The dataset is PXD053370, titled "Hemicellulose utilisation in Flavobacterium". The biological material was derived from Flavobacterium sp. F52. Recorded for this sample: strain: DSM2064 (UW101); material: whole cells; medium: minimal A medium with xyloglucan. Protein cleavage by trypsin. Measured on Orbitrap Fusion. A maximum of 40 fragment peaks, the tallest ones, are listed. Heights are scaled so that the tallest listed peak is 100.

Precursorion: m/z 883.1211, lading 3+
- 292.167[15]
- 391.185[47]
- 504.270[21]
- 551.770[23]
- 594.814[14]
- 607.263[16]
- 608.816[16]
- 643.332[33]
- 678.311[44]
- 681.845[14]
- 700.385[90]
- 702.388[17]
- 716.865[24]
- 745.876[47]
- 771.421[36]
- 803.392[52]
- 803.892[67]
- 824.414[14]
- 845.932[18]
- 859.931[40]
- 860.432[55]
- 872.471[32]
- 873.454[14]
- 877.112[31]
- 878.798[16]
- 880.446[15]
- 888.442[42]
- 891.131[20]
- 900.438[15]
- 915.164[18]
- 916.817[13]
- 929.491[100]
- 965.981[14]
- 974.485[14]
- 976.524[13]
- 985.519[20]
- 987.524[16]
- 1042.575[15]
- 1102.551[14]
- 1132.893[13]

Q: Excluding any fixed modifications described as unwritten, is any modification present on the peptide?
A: Yes, the peptide carries deamidation on N4.

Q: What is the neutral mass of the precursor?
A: Mass (neutral) 2646.341 Da, computed as (m/z − 1.00728) × 3.

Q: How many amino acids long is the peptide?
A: The peptide has 24 residues.

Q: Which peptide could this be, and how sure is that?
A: YKEN[+0.9840]AAPIVDLFQDLGTAPVIDEK (strong)

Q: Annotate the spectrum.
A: 929.491 = y9; 700.385 = y6; 803.892 = b14²⁺+i; 860.432 = b15²⁺+i; 803.392 = b14²⁺; 391.185 = y3; 745.876 = b13²⁺; 678.311 = b6; 888.442 = b8; 859.931 = b15²⁺; 771.421 = y7; 643.332 = y12²⁺; 872.471 = y8; 877.112 = prec-H2O³⁺; 716.865 = y13²⁺; 551.770 = b10²⁺; 504.270 = y4; 985.519 = y18²⁺; 987.524 = b9; 607.263 = b5; 292.167 = b2; 1042.575 = y10; 880.446 = y16²⁺; 681.845 = b12²⁺; 1102.551 = b10; 974.485 = b18²⁺; 965.981 = b18-NH3²⁺; 976.524 = y18-H2O²⁺

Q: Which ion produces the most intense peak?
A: m/z 929.491 is identified as y9, representing the last 9 residues (GTAPVIDEK), charge 1+.

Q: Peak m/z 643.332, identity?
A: The peak at m/z 643.332 belongs to y12²⁺, i.e. the last 12 residues (QDLGTAPVIDEK), charge 2+.